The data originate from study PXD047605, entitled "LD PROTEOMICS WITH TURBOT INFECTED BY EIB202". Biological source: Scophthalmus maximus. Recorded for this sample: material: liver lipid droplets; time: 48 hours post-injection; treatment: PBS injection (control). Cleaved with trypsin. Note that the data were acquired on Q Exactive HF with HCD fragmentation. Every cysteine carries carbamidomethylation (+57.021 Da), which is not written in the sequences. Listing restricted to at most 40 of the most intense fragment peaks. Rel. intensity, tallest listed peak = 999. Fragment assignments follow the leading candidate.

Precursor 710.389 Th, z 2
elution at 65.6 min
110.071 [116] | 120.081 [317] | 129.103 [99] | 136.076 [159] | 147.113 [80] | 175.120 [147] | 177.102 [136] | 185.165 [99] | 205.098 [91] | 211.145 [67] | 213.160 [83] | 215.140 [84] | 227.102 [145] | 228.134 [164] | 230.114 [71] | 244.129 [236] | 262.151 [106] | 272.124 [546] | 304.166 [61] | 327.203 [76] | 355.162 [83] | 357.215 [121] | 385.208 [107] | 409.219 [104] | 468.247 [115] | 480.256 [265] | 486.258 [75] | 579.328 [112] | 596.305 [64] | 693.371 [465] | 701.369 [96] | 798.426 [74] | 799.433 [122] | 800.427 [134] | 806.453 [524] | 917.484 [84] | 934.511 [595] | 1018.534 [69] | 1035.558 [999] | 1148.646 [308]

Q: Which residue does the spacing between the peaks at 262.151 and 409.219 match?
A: The residue matching the gap of 147.068 is phenylalanine (F), residue mass 147.068.

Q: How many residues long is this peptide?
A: It has 13 residues.

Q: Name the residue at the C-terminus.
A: It is arginine (R).

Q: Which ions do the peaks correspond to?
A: {"175.120": "y1+", "262.151": "y2+", "409.219": "y3+", "480.256": "y4+", "579.328": "y5+", "693.371": "y6+", "806.453": "y7+", "934.511": "y8+", "1035.558": "y9+", "1148.646": "y10+", "272.124": "b3+", "385.208": "b4+", "486.258": "b5+", "917.484": "y8-NH3+", "1018.534": "y9-NH3+", "468.247": "b5-H2O+", "596.305": "b6-H2O+", "244.129": "a3+", "357.215": "a4+", "185.165": "internal-VL-CO", "213.160": "internal-VL", "215.140": "internal-LT", "228.134": "internal-LN", "230.114": "internal-TQ", "327.203": "internal-LNV", "120.081": "immonium F"}

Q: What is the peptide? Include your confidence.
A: N(deam)GVLTQLNVAFSR
ID confidence: probable
Lower-ranked matches: none found

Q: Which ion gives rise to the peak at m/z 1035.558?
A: m/z 1035.558, ion y9+, the last 9 residues (TQLNVAFSR), charge 1+.

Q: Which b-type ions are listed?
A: b3, b4 and b5.

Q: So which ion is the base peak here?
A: m/z 1035.558: y9+, the last 9 residues (TQLNVAFSR), charge 1+.

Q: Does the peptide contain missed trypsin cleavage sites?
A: The peptide contains none.